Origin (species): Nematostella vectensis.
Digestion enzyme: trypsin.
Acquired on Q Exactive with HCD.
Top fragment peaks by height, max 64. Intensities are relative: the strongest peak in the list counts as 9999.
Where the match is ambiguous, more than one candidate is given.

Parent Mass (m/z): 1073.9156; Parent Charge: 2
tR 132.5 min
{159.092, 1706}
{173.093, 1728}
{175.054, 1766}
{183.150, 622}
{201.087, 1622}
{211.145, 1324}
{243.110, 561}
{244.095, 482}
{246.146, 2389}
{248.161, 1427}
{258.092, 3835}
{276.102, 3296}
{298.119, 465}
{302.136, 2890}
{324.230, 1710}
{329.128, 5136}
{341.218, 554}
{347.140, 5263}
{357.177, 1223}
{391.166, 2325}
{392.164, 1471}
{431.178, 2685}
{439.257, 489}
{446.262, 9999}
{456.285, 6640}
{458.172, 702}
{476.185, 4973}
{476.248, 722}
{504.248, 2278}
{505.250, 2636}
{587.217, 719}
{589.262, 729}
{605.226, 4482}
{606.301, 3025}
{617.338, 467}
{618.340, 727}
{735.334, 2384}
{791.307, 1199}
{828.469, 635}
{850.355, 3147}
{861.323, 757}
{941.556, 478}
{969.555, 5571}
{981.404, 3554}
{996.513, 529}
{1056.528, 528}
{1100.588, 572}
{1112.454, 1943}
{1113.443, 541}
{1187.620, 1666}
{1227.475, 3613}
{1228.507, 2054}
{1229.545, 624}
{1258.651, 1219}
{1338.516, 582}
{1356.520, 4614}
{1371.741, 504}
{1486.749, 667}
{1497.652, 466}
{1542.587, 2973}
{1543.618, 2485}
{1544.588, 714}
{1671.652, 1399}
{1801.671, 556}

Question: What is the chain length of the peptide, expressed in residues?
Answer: Residues: 17.

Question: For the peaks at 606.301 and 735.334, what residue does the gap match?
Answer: The observed gap, 129.033, agrees with the residue mass of glutamate (E), 129.043.

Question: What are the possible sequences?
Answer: [+43.0058]-MTAEEWEDMMDEC[+57.0215]PTTK, 90%

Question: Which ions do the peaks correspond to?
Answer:
- 159.092: imm(W)
- 173.093: internal TA
- 175.054: b1
- 201.087: internal AE
- 248.161: y2
- 258.092: b2-H2O
- 276.102: b2
- 302.136: internal TAE
- 329.128: b3-H2O
- 347.140: b3
- 431.178: internal TAEE
- 446.262: y4
- 458.172: b4-H2O
- 476.185: b4
- 587.217: b5-H2O
- 589.262: y5-NH3
- 605.226: b5
- 606.301: y5
- 735.334: y6
- 791.307: b6
- 850.355: y7
- 981.404: y8
- 1112.454: y9
- 1227.475: y10
- 1338.516: y11-H2O
- 1356.520: y11
- 1542.587: y12
- 1671.652: y13

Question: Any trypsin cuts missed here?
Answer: Missed cleavages: none.

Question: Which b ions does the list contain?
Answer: b1, b2, b3, b4, b5 and b6.

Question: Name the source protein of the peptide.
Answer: EF-hand domain-containing protein (NEMVEDRAFT_v1g184228, A7S0P5), residues 110 to 126.

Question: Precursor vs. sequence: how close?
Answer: The theoretical m/z is 1073.9072, which gives an error of +7.8 ppm.